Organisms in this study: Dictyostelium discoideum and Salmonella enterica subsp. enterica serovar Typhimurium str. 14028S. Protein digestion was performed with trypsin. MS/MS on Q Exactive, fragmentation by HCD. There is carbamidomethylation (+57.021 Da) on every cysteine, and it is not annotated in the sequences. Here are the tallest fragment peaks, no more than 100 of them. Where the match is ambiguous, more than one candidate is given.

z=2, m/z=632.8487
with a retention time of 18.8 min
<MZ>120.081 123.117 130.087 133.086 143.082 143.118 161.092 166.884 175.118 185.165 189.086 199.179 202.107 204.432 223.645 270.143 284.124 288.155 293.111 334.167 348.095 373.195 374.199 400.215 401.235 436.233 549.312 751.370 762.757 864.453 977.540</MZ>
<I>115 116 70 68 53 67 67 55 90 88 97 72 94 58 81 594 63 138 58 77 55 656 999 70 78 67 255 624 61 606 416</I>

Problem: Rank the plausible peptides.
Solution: STVLLSDLFNR, probability 99%

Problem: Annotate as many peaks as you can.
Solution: Imm-F 120.081, a2 161.092, y1 175.118, b2 189.086, b3-H2O 270.143, b3 288.155, b4 401.235, y3 436.233, y4 549.312, y6 751.370, y7 864.453, y8 977.540

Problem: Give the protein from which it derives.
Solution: HD protein homolog (htt, Q76P24, Dictyostelium discoideum), residues 2594 to 2604.

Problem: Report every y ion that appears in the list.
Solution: y1, y3, y4, y6, y7 and y8.

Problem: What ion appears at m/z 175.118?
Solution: m/z 175.118 is assigned as y1, that is, the last residue (R), charge 1+.

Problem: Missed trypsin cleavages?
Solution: None present.